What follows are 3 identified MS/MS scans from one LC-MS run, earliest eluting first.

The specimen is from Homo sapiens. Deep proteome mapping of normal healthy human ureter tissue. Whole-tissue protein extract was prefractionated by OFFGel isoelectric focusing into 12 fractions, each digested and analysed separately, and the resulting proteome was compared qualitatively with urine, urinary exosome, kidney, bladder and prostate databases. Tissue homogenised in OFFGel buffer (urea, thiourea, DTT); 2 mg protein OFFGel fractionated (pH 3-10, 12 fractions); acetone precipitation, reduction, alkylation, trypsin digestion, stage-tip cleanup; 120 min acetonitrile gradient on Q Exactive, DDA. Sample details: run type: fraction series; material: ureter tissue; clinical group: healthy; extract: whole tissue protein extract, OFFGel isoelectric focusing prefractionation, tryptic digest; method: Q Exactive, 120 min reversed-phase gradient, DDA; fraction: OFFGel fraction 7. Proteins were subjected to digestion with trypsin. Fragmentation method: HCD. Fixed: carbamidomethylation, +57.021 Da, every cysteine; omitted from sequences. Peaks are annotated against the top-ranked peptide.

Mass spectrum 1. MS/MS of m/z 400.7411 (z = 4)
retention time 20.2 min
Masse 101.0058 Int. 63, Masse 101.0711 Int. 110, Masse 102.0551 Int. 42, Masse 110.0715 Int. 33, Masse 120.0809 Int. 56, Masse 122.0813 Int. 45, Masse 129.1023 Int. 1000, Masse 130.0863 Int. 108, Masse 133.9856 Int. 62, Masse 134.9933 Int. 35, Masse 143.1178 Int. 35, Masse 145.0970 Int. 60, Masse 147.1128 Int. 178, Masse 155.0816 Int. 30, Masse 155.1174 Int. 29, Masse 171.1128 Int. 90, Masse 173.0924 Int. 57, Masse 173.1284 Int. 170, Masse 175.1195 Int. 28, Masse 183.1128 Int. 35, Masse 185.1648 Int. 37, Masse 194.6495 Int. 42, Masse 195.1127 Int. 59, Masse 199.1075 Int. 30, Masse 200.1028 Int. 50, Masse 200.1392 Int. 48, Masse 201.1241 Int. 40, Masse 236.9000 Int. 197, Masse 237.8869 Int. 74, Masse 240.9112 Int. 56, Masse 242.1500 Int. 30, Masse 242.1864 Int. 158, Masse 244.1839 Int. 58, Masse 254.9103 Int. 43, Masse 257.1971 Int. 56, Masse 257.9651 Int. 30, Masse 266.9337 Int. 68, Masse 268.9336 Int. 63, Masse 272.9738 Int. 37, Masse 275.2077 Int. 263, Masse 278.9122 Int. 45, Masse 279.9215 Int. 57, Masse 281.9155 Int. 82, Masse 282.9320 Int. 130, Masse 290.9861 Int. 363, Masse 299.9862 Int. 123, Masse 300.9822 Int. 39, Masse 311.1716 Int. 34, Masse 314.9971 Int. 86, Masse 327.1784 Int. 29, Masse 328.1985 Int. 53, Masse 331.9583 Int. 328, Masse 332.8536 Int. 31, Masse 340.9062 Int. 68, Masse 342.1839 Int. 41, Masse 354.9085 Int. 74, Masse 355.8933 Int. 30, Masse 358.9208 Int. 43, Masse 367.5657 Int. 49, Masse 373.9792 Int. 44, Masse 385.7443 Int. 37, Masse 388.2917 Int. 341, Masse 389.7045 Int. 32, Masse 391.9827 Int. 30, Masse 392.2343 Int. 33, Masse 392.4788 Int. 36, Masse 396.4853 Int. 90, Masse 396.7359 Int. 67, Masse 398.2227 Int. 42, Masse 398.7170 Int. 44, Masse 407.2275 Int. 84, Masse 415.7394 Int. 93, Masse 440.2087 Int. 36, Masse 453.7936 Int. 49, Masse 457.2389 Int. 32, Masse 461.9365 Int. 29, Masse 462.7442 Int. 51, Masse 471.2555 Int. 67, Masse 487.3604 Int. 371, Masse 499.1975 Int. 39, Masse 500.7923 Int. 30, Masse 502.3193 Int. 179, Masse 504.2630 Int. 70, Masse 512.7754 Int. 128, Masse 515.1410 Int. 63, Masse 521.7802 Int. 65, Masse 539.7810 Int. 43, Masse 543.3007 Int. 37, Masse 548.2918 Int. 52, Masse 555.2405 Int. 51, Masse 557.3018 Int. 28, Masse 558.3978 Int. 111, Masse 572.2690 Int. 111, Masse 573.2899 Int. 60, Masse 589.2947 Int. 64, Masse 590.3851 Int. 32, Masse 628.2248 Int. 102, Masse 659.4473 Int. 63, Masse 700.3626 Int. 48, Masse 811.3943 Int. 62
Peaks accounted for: [(129.1023, "y1-H2O"), (487.3604, "y4"), (388.2917, "y3"), (275.2077, "y2"), (147.1128, "y1"), (512.7754, "b9-H2O++"), (572.2690, "b5"), (558.3978, "y5"), (101.0711, "imm Q"), (130.0863, "y1-NH3"), (396.4853, "precursor-NH3++++"), (407.2275, "b7++"), (471.2555, "b8++"), (396.7359, "precursor-NH3++++ 13C"), (521.7802, "b9++"), (659.4473, "y6"), (244.1839, "y4++"), (257.1971, "y2-H2O"), (328.1985, "b3"), (548.2918, "b10-H2O++"), (462.7442, "b8-NH3++"), (555.2405, "b5-NH3"), (200.1392, "b2"), (700.3626, "b6"), (398.7170, "b7-NH3++"), (102.0551, "imm E"), (398.2227, "b7-H2O++"), (194.6495, "y3++"), (385.7443, "y7-NH3++"), (183.1128, "b2-NH3"), (311.1716, "b3-NH3"), (457.2389, "b4"), (557.3018, "b10++")]
Ranked matches:
1. KAQEDKLQTAVLKK - 0.99

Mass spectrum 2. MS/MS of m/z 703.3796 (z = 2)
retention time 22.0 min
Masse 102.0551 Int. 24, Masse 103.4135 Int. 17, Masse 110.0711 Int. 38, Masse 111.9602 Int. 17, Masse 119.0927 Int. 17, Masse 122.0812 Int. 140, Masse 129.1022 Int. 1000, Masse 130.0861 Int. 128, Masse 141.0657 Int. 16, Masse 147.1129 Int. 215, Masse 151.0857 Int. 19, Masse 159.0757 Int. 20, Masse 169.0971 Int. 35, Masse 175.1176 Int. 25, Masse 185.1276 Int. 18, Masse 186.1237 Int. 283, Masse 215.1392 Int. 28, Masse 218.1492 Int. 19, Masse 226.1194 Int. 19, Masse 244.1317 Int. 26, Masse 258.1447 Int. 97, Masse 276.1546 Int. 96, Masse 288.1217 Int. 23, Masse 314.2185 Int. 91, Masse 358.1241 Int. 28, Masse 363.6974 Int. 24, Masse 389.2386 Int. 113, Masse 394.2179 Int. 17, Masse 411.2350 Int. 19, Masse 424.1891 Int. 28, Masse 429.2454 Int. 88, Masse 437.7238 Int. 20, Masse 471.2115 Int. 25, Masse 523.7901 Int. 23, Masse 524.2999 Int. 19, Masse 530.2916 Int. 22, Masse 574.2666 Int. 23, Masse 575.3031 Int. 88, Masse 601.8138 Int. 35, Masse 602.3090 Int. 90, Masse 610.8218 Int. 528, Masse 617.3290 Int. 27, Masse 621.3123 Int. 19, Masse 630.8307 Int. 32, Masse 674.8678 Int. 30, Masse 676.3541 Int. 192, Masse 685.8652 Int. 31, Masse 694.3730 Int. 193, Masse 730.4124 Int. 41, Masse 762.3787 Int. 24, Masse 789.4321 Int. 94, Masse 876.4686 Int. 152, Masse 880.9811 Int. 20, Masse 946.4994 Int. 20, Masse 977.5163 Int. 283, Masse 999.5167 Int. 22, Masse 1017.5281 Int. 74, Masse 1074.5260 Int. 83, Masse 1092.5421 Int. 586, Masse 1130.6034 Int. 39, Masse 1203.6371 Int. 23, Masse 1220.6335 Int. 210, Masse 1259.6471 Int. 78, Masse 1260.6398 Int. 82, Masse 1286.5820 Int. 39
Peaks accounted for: [(129.1022, "y1-H2O"), (1092.5421, "y10"), (610.8218, "y11++"), (186.1237, "b2"), (977.5163, "y9"), (147.1129, "y1"), (1220.6335, "y11"), (694.3730, "precursor-H2O++"), (676.3541, "y6"), (876.4686, "y8"), (130.0861, "y1-NH3"), (389.2386, "y3"), (258.1447, "y2-H2O"), (276.1546, "y2"), (789.4321, "y7"), (314.2185, "b3"), (602.3090, "y11-NH3++"), (429.2454, "b4"), (575.3031, "y5"), (1074.5260, "y10-H2O"), (1260.6398, "b12 13C"), (1259.6471, "b12"), (1017.5281, "b10"), (730.4124, "b7"), (1130.6034, "b11"), (601.8138, "y11-H2O++"), (169.0971, "b2-NH3"), (674.8678, "y12++"), (215.1392, "int IT"), (617.3290, "b6"), (102.0551, "imm E"), (530.2916, "b5"), (999.5167, "b10-H2O"), (159.0757, "int TG"), (411.2350, "b4-H2O"), (141.0657, "int TG-H2O")]
Ranked matches:
1. GKKDTSITGELEK - 0.99

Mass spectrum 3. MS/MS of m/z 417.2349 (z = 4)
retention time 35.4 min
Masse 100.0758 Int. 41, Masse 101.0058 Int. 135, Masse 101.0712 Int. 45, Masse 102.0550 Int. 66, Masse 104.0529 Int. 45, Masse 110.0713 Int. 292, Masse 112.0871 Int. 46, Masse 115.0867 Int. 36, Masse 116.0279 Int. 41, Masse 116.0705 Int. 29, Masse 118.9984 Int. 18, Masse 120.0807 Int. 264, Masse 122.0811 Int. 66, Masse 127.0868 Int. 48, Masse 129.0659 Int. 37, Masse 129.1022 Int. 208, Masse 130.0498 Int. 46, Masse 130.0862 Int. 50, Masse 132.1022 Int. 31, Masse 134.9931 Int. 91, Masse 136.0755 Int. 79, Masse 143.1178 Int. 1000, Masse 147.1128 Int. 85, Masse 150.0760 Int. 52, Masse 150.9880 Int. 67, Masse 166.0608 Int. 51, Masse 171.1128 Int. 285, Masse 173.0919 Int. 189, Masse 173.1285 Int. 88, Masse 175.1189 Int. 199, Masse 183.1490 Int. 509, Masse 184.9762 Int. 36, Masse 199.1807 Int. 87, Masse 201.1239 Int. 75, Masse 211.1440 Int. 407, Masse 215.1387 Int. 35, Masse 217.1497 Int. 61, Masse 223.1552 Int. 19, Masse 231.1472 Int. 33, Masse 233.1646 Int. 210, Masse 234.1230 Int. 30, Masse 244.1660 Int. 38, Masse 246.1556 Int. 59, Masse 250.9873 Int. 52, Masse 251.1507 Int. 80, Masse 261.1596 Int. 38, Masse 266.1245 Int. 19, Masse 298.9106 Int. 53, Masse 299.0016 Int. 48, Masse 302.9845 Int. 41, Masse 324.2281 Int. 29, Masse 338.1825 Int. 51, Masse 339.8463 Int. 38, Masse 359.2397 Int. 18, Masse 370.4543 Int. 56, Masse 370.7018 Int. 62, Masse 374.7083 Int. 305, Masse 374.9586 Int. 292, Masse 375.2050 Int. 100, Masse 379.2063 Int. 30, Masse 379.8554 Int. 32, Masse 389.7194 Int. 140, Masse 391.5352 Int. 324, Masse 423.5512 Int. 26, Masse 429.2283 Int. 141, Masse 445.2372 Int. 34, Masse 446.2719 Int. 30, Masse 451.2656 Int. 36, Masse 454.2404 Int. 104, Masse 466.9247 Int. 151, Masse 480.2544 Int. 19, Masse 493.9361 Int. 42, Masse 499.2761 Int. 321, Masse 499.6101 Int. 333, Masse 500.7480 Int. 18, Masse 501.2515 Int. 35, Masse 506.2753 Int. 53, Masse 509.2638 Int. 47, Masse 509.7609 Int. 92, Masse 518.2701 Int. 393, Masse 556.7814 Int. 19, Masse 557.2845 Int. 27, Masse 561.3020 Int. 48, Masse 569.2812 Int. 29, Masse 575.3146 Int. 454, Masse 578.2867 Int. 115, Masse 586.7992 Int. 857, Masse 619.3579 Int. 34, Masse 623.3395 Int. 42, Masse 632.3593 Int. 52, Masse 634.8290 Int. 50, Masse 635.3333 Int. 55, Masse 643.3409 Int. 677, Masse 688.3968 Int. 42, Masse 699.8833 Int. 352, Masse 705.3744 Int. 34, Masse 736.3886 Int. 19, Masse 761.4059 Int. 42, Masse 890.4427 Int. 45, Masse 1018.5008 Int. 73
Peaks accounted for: [(143.1178, "a2"), (586.7992, "y9++"), (643.3409, "y10++"), (183.1490, "int PL-CO"), (211.1440, "int PL"), (518.2701, "y8++"), (699.8833, "y11++"), (499.6101, "y12+++ 13C"), (391.5352, "y9+++"), (499.2761, "y12+++"), (374.7083, "y12++++"), (374.9586, "y12++++ 13C"), (110.0713, "imm H"), (171.1128, "b2"), (175.1189, "y1"), (466.9247, "y11+++"), (429.2283, "y10+++"), (389.7194, "y6++"), (578.2867, "y9-NH3++"), (454.2404, "y7++"), (509.7609, "y8-NH3++"), (251.1507, "int IH"), (136.0755, "imm Y"), (1018.5008, "y8-NH3"), (102.0550, "imm E"), (635.3333, "y10-NH3++ 13C"), (338.1825, "y2"), (634.8290, "y10-NH3++"), (509.2638, "y8-H2O++"), (112.0871, "imm R-NH3"), (890.4427, "y7-NH3"), (101.0712, "imm Q"), (761.4059, "y6-NH3"), (451.2656, "y3"), (445.2372, "y7-H2O++"), (379.2063, "int IHQ"), (324.2281, "int PLI"), (223.1552, "int IH-CO"), (266.1245, "int HQ")]
Ranked matches:
1. AVPLIHQEGNRLYR - 0.99